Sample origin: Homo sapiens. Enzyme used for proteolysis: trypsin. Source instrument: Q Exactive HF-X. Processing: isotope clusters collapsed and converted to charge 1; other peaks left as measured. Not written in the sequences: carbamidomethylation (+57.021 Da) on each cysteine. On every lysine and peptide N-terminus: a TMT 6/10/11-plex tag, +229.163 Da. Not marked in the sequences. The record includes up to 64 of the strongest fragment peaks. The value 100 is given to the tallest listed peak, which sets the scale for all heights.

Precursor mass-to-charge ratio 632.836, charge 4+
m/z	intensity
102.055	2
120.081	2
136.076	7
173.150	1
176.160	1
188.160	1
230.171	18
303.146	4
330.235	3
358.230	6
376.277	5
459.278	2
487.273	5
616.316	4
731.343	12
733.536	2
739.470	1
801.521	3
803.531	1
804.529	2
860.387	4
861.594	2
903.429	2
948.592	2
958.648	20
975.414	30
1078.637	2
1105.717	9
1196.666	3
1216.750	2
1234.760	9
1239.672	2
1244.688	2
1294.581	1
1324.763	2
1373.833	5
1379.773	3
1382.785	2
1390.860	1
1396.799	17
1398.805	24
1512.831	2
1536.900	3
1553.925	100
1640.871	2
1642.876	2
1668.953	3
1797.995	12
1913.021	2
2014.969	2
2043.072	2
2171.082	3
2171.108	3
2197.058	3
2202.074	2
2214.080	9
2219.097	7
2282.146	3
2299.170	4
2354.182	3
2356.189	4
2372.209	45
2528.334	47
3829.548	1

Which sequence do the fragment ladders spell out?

Charge 4+ and m/z 632.836 put the neutral mass of the precursor at 2527.315 Da.

y series read C-terminus first; origin at water plus a proton (19.018):
y1 376.277: +357.259 = K(+229.16)
y2 733.536: +357.259 = K(+229.16)
y3 861.594: +128.058 = Q
y4 958.648: +97.054 = P
y5 1105.717: +147.069 = F
y6 1234.760: +129.043 = E
y7 1390.860: +156.100 = R
y8 1553.925: +163.065 = Y
y9 1668.953: +115.028 = D
y10 1797.995: +129.042 = E
y11 1913.021: +115.026 = D
y13 2171.108: +258.087 = maybe E + E
From the final y ion to the full peptide (MH+): 357.21 = Q with the terminal +229.16

The b-ion series, read from the N-terminus, with a start of 1.007 (one proton):
b1 358.230: +357.223 = Q with the terminal +229.16
b2 487.273: +129.043 = E
b3 616.316: +129.043 = E
b4 731.343: +115.027 = D
b5 860.387: +129.044 = E
b6 975.414: +115.027 = D
b8 1294.581: +319.167 = possibly R + Y

The matched peptide is QEEDEDYREFPQKK, calculated mass 2527.316 Da.

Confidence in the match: 0.99
Fragment assignments: {"102.055": "E immonium", "120.081": "F immonium", "136.076": "Y immonium", "230.171": "tag ion", "330.235": "a1", "358.230": "b1", "376.277": "y1", "459.278": "a2", "487.273": "b2", "616.316": "b3", "731.343": "b4", "733.536": "y2", "860.387": "b5", "861.594": "y3", "958.648": "y4", "975.414": "b6", "1105.717": "y5", "1216.750": "y6-H2O", "1234.760": "y6", "1294.581": "b8", "1373.833": "y7-NH3", "1390.860": "y7", "1536.900": "y8-NH3", "1553.925": "y8", "1668.953": "y9", "1797.995": "y10", "1913.021": "y11", "2171.108": "y13", "2528.334": "precursor"}